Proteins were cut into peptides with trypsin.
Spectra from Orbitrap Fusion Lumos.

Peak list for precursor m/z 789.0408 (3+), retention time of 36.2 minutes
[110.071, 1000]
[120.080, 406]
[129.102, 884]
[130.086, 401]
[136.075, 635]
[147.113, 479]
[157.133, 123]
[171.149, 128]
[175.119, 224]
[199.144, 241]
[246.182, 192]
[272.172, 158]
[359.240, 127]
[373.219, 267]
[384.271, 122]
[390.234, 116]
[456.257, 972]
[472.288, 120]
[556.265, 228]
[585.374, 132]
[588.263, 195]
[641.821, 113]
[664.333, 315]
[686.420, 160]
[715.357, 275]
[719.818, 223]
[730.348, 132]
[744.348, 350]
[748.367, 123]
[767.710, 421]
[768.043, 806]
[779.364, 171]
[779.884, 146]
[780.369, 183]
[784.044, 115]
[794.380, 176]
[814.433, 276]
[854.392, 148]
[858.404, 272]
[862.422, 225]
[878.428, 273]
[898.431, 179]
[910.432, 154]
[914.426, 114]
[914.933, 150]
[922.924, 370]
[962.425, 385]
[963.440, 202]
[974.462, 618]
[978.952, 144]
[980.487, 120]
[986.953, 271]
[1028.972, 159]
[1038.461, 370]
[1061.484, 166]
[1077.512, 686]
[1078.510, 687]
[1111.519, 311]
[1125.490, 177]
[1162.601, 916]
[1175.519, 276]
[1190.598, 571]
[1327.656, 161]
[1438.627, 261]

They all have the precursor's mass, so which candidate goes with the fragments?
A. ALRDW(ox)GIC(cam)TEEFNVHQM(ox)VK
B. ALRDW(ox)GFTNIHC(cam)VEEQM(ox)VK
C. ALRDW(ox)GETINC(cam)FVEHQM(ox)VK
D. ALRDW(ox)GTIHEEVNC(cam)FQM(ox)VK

B, peptide ALRDW(ox)GFTNIHC(cam)VEEQM(ox)VK. Matching b and y ions: 7 for A, 19 for B, 7 for C and 7 for D.

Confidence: 90%
Interpreted peaks: Imm-H 110.071, Imm-F 120.080, y1-H2O 129.102, y1-NH3 130.086, y1 147.113, a2 157.133, y2 246.182, b4 456.257, y9-CH4SO^2+ 556.265, y9^2+ 588.263, b11^2+ 664.333, b6 715.357, b12^2+ 744.348, parent-CH4SO^3+ 767.710, parent-CH4SO^3+ 13C 768.043, y6 779.364, y7-CH4SO 814.433, y14^2+ 854.392, b14^2+ 858.404, b7 862.422, y7 878.428, b15^2+ 922.924, y8-CH4SO 974.462, b16^2+ 986.953, y8 1038.461, b9 1077.512, b9 13C 1078.510, y9-CH4SO 1111.519, a10 1162.601, y9 1175.519, b10 1190.598, b11 1327.656